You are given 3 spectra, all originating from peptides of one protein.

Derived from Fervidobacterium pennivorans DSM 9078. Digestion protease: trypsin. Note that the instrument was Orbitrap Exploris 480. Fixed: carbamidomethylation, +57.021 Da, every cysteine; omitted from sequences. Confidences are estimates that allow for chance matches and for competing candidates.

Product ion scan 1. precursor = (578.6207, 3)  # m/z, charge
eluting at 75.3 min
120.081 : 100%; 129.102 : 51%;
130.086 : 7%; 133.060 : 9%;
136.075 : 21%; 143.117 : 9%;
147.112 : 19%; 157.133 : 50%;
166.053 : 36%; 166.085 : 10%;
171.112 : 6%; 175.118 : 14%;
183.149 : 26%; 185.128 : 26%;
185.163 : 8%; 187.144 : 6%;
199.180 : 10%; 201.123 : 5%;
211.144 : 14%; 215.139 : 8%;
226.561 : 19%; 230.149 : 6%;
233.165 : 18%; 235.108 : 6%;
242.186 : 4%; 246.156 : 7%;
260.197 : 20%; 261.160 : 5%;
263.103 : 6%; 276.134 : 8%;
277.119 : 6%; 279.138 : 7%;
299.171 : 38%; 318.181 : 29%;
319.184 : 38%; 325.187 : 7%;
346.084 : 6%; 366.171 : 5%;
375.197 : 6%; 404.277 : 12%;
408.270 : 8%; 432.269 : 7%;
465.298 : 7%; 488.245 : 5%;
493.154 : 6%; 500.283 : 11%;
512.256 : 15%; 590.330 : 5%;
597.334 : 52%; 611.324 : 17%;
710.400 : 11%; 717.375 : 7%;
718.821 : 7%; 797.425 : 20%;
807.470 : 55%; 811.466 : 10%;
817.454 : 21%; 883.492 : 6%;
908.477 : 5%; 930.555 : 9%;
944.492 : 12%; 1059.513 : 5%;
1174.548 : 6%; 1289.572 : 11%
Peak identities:
y1 +R	175.118
y2 +A	246.156
y3 +E	375.197
y4 +H	512.256
y5 +V	611.324
y7 +SV	797.425
y8 +F	944.492
y9 +D	1059.513
y10 +D	1174.548
y11 +D	1289.572
y12++ +F	718.821
b2 +AI	185.128
a2	157.133
DDD internal	346.084
FDDD internal	493.154
F immonium	120.081
Interpretation: AILFDDDFSVVHEAR
Confidence: almost certain, 99%
Other candidates: none

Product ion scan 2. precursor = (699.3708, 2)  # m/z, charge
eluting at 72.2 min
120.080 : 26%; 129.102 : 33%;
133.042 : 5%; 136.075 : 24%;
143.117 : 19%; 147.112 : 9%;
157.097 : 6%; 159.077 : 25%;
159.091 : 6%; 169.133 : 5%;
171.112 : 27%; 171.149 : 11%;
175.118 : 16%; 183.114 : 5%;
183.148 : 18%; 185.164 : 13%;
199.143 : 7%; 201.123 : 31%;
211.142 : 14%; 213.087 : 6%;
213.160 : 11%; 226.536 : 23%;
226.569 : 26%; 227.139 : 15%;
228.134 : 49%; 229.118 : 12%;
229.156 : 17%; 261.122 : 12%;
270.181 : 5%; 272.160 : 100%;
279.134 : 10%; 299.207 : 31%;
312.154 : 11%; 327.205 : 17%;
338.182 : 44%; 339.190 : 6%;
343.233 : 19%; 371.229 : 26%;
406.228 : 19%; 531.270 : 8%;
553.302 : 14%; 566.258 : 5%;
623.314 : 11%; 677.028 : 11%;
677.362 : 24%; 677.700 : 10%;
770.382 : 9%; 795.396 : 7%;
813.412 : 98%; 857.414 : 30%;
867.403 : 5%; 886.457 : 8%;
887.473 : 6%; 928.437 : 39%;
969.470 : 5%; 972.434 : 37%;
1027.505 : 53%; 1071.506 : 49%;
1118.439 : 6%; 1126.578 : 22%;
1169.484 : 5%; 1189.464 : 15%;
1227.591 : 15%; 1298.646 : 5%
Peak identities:
y1 +K	147.112
y4 +SAT	406.228
y5 +F	553.302
y7 +PY	813.412
y8 +D	928.437
y9 +V	1027.505
y10 +V	1126.578
b2 +TG	159.077
b3 +L	272.160
b4 +V	371.229
y1-H2O	129.102
y7-H2O	795.396
a4	343.233
GLV internal	270.181
VDP internal	312.154
PYFSA internal	566.258
F immonium	120.080
Y immonium	136.075
Interpretation: TGLVVDPYFSATK
Confidence: almost certain, 99%
Other candidates: none

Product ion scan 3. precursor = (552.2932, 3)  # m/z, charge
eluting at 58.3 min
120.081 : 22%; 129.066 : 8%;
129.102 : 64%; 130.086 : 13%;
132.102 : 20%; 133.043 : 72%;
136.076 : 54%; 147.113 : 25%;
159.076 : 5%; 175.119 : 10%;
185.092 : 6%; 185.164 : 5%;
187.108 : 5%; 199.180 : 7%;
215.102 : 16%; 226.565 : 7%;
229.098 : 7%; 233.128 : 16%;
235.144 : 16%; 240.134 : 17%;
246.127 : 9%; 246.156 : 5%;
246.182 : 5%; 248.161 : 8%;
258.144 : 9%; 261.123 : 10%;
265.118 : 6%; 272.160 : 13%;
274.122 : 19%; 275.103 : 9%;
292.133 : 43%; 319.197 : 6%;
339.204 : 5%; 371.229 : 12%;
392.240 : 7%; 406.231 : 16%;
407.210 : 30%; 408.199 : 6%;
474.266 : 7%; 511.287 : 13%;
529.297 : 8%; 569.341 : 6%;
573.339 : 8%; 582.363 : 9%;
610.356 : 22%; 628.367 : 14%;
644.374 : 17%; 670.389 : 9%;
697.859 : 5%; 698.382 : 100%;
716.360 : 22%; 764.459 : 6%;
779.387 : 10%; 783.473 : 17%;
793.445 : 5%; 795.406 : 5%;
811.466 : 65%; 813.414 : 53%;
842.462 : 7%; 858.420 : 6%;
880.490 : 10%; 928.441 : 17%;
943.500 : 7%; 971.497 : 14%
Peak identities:
y1 +K	147.113
y2 +T	248.161
y3 +A	319.197
y4 +S	406.231
y6 +YF	716.360
y7 +P	813.414
y7++	407.210
y8 +D	928.441
b2 +EK	258.144
b5 +TGL	529.297
b6 +V	628.367
b8 +VD	842.462
y1-H2O	129.102
y1-NH3	130.086
y7-H2O	795.406
b2-H2O	240.134
b5-H2O	511.287
b6-H2O	610.356
TGL internal	272.160
TGLV internal	371.229
F immonium	120.081
Y immonium	136.076
Interpretation: EKTGLVVDPYFSATK
Confidence: almost certain, 99%
Other candidates: none
Likely interfering peptide: LIRGEEICL, charge 2, m/z 551.80; its peaks: y1 132.102, y2 292.133, b5 569.341, b6 698.382, b7 811.466, b8 971.497

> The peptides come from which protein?
ATP:glycerol 3-phosphotransferase (Ferpe_0208, H9UA16).

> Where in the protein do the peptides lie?
AILFDDDFSVVHEAR (14-28), EKTGLVVDPYFSATK (121-135), TGLVVDPYFSATK (123-135).

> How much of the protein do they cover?
Together they cover 30 out of 481 residues (6%).